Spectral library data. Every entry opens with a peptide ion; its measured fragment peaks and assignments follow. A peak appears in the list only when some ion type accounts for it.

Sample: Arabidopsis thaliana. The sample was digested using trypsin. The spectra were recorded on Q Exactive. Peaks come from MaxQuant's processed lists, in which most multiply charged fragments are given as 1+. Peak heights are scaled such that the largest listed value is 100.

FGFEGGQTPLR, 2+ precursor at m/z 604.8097
> 120.080 <35> <immonium F>
> 175.118 <3> <y1>
> 177.101 <5> <a2>
> 205.096 <13> <b2>
> 249.122 <4> <int(FE-CO)>
> 277.117 <4> <int(FE)>
> 334.137 <4> <int(GFE)>
> 352.163 <7> <b3>
> 385.254 <10> <y3>
> 486.302 <8> <y4>
> 614.358 <3> <y5>
> 671.381 <12> <y6>
> 728.401 <100> <y7>
> 857.443 <58> <y8>
> 1004.511 <14> <y9>
> 1061.534 <31> <y10>
Conf.: 90%

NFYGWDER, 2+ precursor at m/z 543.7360
> 120.081 <12> <immonium F>
> 136.075 <8> <immonium Y>
> 175.118 <9> <y1>
> 234.123 <41> <a2>
> 262.118 <5> <b2>
> 304.160 <35> <y2>
> 662.288 <55> <y5>
> 825.350 <100> <y6>
Conf.: 99%